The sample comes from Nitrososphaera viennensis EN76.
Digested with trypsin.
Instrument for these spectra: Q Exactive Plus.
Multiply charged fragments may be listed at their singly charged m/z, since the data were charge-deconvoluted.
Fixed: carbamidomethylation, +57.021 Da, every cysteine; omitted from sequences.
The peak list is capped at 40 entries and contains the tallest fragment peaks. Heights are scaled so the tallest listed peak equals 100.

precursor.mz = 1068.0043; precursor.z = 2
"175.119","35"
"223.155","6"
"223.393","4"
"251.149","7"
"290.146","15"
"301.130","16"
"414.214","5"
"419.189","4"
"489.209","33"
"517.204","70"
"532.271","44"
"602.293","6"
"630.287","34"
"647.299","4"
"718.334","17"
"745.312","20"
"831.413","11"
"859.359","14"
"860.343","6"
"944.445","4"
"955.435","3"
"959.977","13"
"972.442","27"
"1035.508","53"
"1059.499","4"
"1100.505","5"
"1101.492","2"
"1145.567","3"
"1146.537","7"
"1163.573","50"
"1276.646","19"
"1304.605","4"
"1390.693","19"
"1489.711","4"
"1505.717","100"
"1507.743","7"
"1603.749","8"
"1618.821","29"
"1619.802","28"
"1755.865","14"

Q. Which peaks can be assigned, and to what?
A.
175.119  y1
290.146  y2
419.189  y3
532.271  y4
647.299  y5
718.334  y6
831.413  y7
1035.508  y9
1163.573  y10
1276.646  y11
1390.693  y12
1505.717  y13
1618.821  y14
1755.865  y15
959.977  y16++
517.204  b4
630.287  b5
745.312  b6
859.359  b7
972.442  b8
1100.505  b9
1304.605  b11
1603.749  b14
1145.567  y10-H2O
1146.537  y10-NH3
489.209  a4
602.293  a5
944.445  a8
1059.499  p-NH3++
223.155  HI-CO internal
251.149  HI internal
301.130  YH internal
414.214  YHI internal

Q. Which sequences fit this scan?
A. TDYHIDNIQGFIADLEDR
Confidence: 99%

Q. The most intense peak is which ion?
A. The ion observed at m/z 1505.717 is y13. It represents the last 13 residues (DNIQGFIADLEDR), charge 1+.

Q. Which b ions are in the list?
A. b4, b5, b6, b7, b8, b9, b11 and b14.